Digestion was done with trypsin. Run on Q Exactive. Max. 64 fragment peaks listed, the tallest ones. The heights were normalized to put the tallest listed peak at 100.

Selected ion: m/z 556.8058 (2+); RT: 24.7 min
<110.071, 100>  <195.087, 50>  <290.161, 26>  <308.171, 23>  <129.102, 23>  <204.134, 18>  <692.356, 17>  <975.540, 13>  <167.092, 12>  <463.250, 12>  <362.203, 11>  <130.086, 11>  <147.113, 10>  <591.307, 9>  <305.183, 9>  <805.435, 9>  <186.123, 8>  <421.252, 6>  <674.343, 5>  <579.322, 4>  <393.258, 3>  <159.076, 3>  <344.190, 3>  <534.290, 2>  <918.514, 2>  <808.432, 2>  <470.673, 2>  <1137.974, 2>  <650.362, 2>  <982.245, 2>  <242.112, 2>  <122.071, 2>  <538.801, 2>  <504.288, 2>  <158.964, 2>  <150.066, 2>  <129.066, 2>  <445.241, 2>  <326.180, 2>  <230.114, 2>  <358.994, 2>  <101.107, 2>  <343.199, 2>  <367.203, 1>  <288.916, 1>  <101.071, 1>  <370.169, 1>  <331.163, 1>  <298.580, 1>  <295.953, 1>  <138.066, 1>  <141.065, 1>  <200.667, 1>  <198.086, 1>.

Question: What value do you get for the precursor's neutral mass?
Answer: Take the m/z, subtract 1.00728, multiply what remains by 2, and you get 1111.597 Da.

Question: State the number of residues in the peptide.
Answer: Number of residues: 12.

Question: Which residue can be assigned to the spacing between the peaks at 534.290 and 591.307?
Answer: Difference 57.017, in line with glycine (G) (residue mass 57.021).

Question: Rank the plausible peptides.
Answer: HGLITGATGTGK (confidence 99%)

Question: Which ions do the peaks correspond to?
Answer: 147.113 = y1, 204.134 = y2, 305.183 = y3, 362.203 = y4, 463.250 = y5, 534.290 = y6, 591.307 = y7, 692.356 = y8, 805.435 = y9, 918.514 = y10, 975.540 = y11, 195.087 = b2, 308.171 = b3, 421.252 = b4, 579.322 = b6, 290.161 = b6++, 650.362 = b7, 808.432 = b9, 129.102 = y1-H2O, 130.086 = y1-NH3, 186.123 = y2-H2O, 344.190 = y4-H2O, 445.241 = y5-H2O, 674.343 = y8-H2O, 504.288 = b5-H2O, 367.203 = b8-H2O++, 167.092 = a2, 393.258 = a4, 101.071 = internal-GA-CO, 129.066 = internal-GA, 141.065 = internal-TG-H2O, 159.076 = internal-TG, 230.114 = internal-TGA, 331.163 = internal-TGAT, 343.199 = internal-ITGA, 101.107 = imm K, 110.071 = imm H

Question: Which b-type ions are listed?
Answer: b2, b3, b4, b6, b7 and b9.